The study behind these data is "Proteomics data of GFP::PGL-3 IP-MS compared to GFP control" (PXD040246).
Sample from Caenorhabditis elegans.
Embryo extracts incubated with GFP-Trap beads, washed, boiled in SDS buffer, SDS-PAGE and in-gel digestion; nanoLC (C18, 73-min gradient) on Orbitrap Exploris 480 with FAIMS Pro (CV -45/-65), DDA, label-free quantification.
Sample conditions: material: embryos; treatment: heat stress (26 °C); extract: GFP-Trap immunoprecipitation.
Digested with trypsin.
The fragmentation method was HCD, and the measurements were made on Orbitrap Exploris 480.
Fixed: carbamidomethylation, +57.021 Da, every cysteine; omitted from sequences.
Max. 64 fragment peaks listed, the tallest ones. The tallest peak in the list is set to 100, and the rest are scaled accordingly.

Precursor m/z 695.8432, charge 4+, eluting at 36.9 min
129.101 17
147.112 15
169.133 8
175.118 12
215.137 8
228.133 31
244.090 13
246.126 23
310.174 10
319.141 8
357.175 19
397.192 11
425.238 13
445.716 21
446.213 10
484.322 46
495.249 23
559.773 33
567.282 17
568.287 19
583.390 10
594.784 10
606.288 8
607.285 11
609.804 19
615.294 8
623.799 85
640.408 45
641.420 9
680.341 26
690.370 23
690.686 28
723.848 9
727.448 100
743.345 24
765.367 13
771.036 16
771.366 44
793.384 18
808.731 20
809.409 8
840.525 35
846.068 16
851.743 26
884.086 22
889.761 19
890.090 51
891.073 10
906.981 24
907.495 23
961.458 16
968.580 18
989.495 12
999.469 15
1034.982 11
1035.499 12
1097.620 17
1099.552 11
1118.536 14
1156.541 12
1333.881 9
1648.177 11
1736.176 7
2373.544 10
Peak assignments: 129.101 (y1-H2O); 147.112 (y1); 228.133 (b2); 310.174 (y2); 357.175 (b3); 567.282 (b5-NH3); 607.285 (y10²⁺); 771.036 (y20³⁺); 808.731 (y21³⁺); 851.743 (y22³⁺); 889.761 (y23³⁺); 890.090 (y23³⁺ 13C); 989.495 (b18²⁺); 999.469 (y17²⁺); 1034.982 (y18²⁺); 1156.541 (y9)
Putative peptide: INEINQAADKLVEEGHSEHDQIYK, 90%
Mods: none
Calculated mass: 2779.3413 Da
From protein: Spectrin alpha chain (spc-1, Q21408)
Protein positions: 222-245
Measured neutral mass: 2779.344 Da
Stretches of unproven order: N5-Q6, A8-E14, H16-E18, H19-I22